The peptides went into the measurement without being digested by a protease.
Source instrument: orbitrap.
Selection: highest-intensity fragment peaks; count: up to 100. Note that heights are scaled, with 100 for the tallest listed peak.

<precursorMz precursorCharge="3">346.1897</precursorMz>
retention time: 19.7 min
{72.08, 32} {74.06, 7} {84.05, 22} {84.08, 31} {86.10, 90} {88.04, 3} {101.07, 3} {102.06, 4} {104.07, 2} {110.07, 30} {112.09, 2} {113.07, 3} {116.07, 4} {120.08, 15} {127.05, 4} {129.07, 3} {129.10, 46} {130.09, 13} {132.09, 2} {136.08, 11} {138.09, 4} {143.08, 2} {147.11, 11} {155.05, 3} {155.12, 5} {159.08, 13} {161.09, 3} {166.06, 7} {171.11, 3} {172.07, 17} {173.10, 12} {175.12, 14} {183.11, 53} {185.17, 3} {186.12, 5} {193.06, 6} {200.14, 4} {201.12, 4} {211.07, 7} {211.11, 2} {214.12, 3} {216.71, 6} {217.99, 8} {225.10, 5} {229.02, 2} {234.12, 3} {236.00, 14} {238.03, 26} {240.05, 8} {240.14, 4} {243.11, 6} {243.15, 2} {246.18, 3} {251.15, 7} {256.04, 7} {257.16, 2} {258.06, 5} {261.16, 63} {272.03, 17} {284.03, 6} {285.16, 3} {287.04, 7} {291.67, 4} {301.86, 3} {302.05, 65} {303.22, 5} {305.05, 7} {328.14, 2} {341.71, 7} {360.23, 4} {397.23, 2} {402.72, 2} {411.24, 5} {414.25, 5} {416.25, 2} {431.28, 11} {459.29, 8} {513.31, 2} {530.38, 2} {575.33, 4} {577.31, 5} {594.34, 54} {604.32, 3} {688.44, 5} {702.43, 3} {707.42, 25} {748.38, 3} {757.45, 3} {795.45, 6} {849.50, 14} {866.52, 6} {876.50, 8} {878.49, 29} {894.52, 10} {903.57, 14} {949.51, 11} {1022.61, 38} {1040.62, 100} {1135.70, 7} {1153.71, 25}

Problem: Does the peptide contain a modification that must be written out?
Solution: No, there is none to report.

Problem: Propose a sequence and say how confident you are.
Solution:
#1 SAGNIYQKR | 0.99

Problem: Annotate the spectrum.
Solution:
ion	m/z
Q-NH3 immonium	84.05
K-NH3 immonium	84.08
L/I immonium	86.10
Q immonium	101.07
R-NH3 immonium	112.09
Y immonium	136.08
b2	159.08
y1	175.12
int. AGN	243.11
int. GNI	285.16
y2	303.22
y6-NH3²⁺	402.72
y6²⁺	411.24
y3-NH3	414.25
y4-NH3	577.31
y4	594.34
y5	707.42
y7	878.49

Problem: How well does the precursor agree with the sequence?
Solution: The calculated m/z is 346.1893, so the error is +1.1 ppm.

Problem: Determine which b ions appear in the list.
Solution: b2.

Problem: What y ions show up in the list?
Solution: y1, y2, y4, y5, y6 and y7.